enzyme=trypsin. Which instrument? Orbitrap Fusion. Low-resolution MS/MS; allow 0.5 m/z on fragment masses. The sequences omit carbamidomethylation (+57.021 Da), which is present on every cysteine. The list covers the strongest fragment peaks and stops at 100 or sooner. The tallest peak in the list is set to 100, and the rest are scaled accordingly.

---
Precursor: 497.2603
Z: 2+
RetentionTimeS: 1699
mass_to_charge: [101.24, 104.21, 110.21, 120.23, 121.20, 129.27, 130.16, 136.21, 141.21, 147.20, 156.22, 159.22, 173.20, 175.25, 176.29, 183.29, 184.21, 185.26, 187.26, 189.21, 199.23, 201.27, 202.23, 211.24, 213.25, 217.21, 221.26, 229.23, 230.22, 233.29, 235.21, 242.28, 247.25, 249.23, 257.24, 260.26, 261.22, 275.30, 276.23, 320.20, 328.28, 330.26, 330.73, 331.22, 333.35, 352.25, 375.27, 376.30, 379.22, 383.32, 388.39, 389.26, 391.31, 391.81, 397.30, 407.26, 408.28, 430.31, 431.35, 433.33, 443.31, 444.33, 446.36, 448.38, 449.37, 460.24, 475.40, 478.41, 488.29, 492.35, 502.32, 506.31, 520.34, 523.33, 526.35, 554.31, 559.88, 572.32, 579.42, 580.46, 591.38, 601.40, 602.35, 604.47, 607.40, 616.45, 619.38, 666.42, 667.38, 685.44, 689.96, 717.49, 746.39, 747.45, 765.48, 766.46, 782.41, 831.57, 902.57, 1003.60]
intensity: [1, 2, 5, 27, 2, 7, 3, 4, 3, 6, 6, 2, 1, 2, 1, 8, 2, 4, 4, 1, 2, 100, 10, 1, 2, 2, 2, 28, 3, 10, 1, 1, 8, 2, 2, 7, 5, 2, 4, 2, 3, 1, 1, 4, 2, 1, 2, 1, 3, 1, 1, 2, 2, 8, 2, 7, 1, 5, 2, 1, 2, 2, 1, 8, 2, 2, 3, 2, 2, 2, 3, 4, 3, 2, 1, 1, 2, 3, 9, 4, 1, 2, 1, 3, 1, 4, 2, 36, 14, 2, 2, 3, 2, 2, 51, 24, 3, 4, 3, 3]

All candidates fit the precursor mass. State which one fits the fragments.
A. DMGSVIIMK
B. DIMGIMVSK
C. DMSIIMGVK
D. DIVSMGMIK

Answer: D, DIVSMGMIK. For the b and y ions, the match counts are 5 for A, 5 for B, 6 for C and 11 for D.

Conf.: 99%
Assignments: 147.20 (y1), 260.26 (y2), 391.31 (y3), 448.38 (y4), 579.42 (y5), 666.42 (y6), 765.48 (y7), 229.23 (b2), 328.28 (b3), 129.27 (y1-H2O), 430.31 (y4-H2O), 747.45 (y7-H2O), 201.27 (a2), 488.29 (parent-H2O^2), 449.37 (y4 M+1), 580.46 (y5 M+1), 667.38 (y6 M+1), 766.46 (y7 M+1)